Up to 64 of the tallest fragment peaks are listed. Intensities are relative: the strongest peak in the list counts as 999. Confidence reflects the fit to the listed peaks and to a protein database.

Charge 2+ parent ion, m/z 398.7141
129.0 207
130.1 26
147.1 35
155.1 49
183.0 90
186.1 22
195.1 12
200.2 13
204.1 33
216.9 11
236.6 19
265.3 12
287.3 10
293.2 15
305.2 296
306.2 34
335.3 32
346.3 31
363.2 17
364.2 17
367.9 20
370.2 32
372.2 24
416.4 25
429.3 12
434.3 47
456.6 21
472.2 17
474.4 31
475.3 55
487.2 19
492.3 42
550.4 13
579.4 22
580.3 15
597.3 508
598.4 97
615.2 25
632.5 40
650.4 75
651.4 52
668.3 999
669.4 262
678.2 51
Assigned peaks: {"y1-18": 129.0, "y1": 147.1, "b2-17": 183.0, "y2-18": 186.1, "y2": 204.1, "y3": 305.2, "a3": 335.3, "b3-17": 346.3, "y4": 434.3, "b4-17": 475.3, "b4": 492.3, "y5-18": 579.4, "y5": 597.3, "y5 isotope": 598.4, "y6": 668.3, "y6 isotope": 669.4}
Interpretation: KAYETGK
Probability correct: 99%
Runners-up: none close
Precursor error: +1.2 ppm
Matched intensity: 80%
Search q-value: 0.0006
Protein: DNA topoisomerase 4 subunit A (parC, Q45066)
Measured neutral mass: 795.414 Da

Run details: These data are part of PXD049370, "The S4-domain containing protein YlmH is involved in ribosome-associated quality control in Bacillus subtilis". Sample: Bacillus subtilis subsp. subtilis str. 168. Cleavage enzyme: trypsin. Instrument used: Q Exactive Plus. Fragment m/z values are accurate only to about 0.5.